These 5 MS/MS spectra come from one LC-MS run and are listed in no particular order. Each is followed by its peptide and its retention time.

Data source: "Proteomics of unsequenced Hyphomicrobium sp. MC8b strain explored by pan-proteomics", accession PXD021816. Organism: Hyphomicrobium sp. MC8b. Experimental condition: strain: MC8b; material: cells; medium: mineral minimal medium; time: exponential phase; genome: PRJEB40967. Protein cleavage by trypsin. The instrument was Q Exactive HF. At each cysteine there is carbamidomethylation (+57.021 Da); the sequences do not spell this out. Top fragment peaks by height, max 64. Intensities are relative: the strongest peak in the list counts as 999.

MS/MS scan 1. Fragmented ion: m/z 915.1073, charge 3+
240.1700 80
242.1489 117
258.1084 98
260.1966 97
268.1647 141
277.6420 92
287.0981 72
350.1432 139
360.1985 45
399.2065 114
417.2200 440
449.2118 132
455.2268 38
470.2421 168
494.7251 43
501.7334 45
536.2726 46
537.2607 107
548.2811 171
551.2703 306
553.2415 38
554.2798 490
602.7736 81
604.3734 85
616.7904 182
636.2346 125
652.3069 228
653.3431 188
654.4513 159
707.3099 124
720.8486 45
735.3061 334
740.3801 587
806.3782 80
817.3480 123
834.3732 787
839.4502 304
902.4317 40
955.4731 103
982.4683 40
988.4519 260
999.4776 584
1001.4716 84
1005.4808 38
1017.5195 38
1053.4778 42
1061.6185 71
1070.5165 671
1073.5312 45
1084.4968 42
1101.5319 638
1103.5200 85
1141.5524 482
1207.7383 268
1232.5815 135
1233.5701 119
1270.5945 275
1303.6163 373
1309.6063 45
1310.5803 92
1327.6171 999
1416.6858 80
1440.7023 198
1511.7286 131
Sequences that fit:
  DGNPDHVVPGLMAIGEAACVSVHGANR | firm
Annotation:
242.1489: int AIG
258.1084: int GEA
268.1647: int PGL
277.6420: y5++
287.0981: b3+
350.1432: int PDH
360.1985: y3+
399.2065: y4-H2O+
417.2200: y4+
449.2118: int PDHV
470.2421: int PGLMA
494.7251: b10++
548.2811: int PDHVV
551.2703: b11++
554.2798: y5+
616.7904: b12++
636.2346: b6+
652.3069: b13++
653.3431: y6+
707.3099: a7+
720.8486: y14++
735.3061: b7+
740.3801: y7+
806.3782: a8+
817.3480: b8-NH3+
834.3732: b8+
839.4502: y8+
955.4731: y19++
988.4519: b10+
999.4776: y9+
1070.5165: y10+
1073.5312: a11+
1084.4968: b11-NH3+
1101.5319: b11+
1141.5524: y11+
1232.5815: b12+
1270.5945: y12+
1303.6163: b13+
1309.6063: y13-H2O+
1310.5803: y13-NH3+
1327.6171: y13+
1416.6858: b14+
1440.7023: y14+
1511.7286: y15+
Elution time: 71.5 minutes

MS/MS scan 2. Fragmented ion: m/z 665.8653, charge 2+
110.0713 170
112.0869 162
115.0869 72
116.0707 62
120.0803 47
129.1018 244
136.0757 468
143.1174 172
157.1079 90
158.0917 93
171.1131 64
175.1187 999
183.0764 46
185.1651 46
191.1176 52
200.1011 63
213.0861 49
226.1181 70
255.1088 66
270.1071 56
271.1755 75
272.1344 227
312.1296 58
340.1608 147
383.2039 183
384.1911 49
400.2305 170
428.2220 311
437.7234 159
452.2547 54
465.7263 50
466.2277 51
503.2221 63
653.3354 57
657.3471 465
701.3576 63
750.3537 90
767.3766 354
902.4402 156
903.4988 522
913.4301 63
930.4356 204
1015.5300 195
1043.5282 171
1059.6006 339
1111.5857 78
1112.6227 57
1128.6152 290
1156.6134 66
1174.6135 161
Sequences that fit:
  RDGVPQNYILR | firm
Annotation:
112.0869: imm R-NH3
136.0757: imm Y
157.1079: y1-H2O+
158.0917: y1-NH3+
175.1187: y1+
226.1181: int PQ
255.1088: b2-NH3+
271.1755: y2-NH3+
272.1344: b2+
312.1296: b3-NH3+
340.1608: int PQN
384.1911: b7++
400.2305: a4+
428.2220: b4+
452.2547: y7++
465.7263: b8++
466.2277: b8++ iso1
503.2221: int PQNY
653.3354: b6+
657.3471: p-NH3++
750.3537: b7-NH3+
767.3766: b7+
902.4402: a8+
903.4988: y7+
913.4301: b8-NH3+
930.4356: b8+
1015.5300: a9+
1043.5282: b9+
1059.6006: y9+
1128.6152: a10+
1156.6134: b10+
1174.6135: y10+
Elution time: 37.6 minutes

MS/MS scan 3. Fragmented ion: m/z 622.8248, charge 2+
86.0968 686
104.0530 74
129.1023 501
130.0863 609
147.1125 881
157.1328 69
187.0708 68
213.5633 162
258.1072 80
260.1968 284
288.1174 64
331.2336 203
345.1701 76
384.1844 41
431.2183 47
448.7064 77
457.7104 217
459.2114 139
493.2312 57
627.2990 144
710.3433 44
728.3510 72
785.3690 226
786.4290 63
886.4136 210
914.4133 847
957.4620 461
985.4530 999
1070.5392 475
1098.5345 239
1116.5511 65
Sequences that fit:
  MGRNPATGEAIK | firm
Annotation:
86.0968: imm L/I
104.0530: imm M
129.1023: y1-H2O+
130.0863: y1-NH3+
147.1125: y1+
187.0708: int GE
258.1072: int GEA
260.1968: y2+
288.1174: int TGE
331.2336: y3+
345.1701: b3+
384.1844: b8-H2O++
431.2183: a4+
448.7064: b9-H2O++
457.7104: b9++
459.2114: b4+
493.2312: b10++
627.2990: b6+
710.3433: b7-H2O+
728.3510: b7+
785.3690: b8+
786.4290: y8+
886.4136: a9+
914.4133: b9+
957.4620: a10+
985.4530: b10+
1070.5392: a11+
1098.5345: b11+
Elution time: 14.7 minutes

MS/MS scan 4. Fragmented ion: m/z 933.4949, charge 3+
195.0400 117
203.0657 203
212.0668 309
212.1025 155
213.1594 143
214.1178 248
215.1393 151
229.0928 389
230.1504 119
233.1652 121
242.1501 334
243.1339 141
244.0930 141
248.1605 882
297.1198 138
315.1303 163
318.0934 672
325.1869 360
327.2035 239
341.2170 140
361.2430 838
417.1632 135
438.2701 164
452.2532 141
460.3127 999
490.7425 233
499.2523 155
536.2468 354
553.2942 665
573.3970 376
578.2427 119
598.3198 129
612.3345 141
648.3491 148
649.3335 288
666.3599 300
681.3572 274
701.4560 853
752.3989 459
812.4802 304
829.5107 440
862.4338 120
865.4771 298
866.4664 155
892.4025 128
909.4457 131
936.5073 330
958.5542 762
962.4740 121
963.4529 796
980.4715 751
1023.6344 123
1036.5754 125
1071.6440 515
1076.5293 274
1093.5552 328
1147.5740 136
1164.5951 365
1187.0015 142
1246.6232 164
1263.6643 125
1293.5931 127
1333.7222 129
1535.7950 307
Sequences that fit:
  NNPGGLLDQAIAVSDDFLEQGAIVLTK | firm
Annotation:
203.0657: int SD
212.0668: b2-NH3+
212.1025: int NP
213.1594: int IV
215.1393: int LT
229.0928: b2+
230.1504: y2-H2O+
242.1501: int GAI
243.1339: int LE
244.0930: int DQ
248.1605: y2+
315.1303: int DQA
318.0934: int SDD
325.1869: int PGGL
341.2170: int GGLL
361.2430: y3+
417.1632: int VSDD
438.2701: int PGGLL
460.3127: y4+
536.2468: b6-NH3+
553.2942: int PGGLLD
573.3970: y5+
648.3491: b7-H2O+
649.3335: b7-NH3+
666.3599: b7+
701.4560: y7+
812.4802: y8-NH3+
829.5107: y8+
892.4025: b9-NH3+
909.4457: b9+
936.5073: y18-H2O++
958.5542: y9+
962.4740: b10-H2O+
963.4529: b10-NH3+
980.4715: b10+
1071.6440: y10+
1076.5293: b11-NH3+
1093.5552: b11+
1147.5740: b12-NH3+
1164.5951: b12+
1246.6232: b13-NH3+
1263.6643: b13+
1333.7222: y12+
1535.7950: y14+
Elution time: 90.0 minutes

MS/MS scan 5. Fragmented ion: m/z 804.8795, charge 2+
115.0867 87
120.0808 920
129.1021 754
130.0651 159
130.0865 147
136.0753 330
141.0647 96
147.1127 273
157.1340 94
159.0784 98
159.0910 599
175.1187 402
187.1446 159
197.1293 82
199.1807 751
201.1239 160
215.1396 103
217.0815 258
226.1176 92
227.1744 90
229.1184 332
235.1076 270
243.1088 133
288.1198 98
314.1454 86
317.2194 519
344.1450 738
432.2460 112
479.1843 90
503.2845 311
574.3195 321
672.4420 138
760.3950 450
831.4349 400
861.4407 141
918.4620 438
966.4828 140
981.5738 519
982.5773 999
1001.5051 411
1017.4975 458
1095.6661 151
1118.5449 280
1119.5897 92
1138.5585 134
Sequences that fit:
  IDDFTGEAWAADGIK | firm
Annotation:
120.0808: imm F
129.1021: y1-H2O+
130.0865: y1-NH3+
147.1127: y1+
159.0910: imm W
201.1239: a2+
229.1184: b2+
288.1198: int TGE
317.2194: y3+
344.1450: b3+
432.2460: y4+
503.2845: y5+
574.3195: y6+
760.3950: y7+
831.4349: y8+
1017.4975: y10+
1118.5449: y11+
Elution time: 71.6 minutes